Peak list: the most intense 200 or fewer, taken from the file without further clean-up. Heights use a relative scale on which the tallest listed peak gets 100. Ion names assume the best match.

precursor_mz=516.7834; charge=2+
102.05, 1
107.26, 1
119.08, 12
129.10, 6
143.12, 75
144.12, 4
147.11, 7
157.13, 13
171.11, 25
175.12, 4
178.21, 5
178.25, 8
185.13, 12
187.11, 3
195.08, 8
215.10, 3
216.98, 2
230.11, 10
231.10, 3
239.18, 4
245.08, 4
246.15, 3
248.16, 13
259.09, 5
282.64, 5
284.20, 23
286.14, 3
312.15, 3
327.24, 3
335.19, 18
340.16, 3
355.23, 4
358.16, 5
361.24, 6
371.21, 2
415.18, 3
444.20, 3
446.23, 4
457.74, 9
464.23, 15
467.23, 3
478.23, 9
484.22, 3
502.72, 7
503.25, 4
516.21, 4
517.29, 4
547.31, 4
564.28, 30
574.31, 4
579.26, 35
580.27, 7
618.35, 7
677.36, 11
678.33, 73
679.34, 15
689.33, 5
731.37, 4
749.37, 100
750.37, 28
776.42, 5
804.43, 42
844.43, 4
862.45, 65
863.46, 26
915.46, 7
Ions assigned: {"147.11": "y1 +K", "248.16": "y2 +T", "335.19": "y3 +S", "464.23": "y4 +E", "579.26": "y5 +D", "678.33": "y6 +V", "749.37": "y7 +A", "862.45": "y8 +L", "171.11": "b2 +GI", "284.20": "b3 +L", "355.23": "b4 +A", "129.10": "y1-H2O", "844.43": "y8-H2O", "143.12": "a2", "327.24": "a4", "157.13": "int LA-CO", "185.13": "int LA", "187.11": "int VD-CO", "215.10": "int VD", "245.08": "int DE", "415.18": "int AVDE", "102.05": "E immonium", "144.12": "a2 iso1", "580.27": "y5 iso1", "679.34": "y6 iso1", "750.37": "y7 iso1", "863.46": "y8 iso1"}
Suggested sequence: GILAVDESTK
Assignment confidence: secure, 99%
PTMs: none
Calculated mass: 1031.5499 Da
Bond coverage: 8 of 9
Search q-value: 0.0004
Stretches of unproven order: G1-I2

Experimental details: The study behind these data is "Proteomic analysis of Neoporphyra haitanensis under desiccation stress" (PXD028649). Organism(s): Pyropia haitanensis. Experimental condition: material: thalli; treatment: desiccation to 5% relative water content. Protein digestion was performed with trypsin. Spectra were recorded on Orbitrap Fusion Lumos using HCD fragmentation.